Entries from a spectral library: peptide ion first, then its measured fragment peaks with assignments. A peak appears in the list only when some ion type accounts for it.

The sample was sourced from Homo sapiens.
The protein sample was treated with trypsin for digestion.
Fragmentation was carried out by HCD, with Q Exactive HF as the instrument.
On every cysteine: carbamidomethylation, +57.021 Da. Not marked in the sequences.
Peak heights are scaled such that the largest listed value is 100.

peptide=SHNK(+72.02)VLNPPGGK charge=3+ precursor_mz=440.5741
204.134 6 y2
212.103 6 internal-NP
225.098 21 b2
228.134 25 y5^2
252.135 2 internal-PPG
261.157 12 y3
270.133 14 b4^2
309.156 4 internal-NPP
315.165 12 internal-NK(+72.02)
321.132 2 b3-18
322.117 2 b3-17
339.141 14 b3
340.198 4 y4-18
358.209 52 y4
414.233 5 internal-NK(+72.02)V
452.228 2 internal-HNK(+72.02)
455.262 100 y5
511.262 11 a4
521.247 2 b4-18
539.258 72 b4
551.296 3 internal-HNK(+72.02)V
552.279 9 y6-17
569.306 20 y6
610.332 11 a5
620.314 3 b5-18
621.306 5 b5-17
638.328 42 b5
682.390 7 y7
751.409 9 b6
865.450 2 b7
ID confidence: 0.90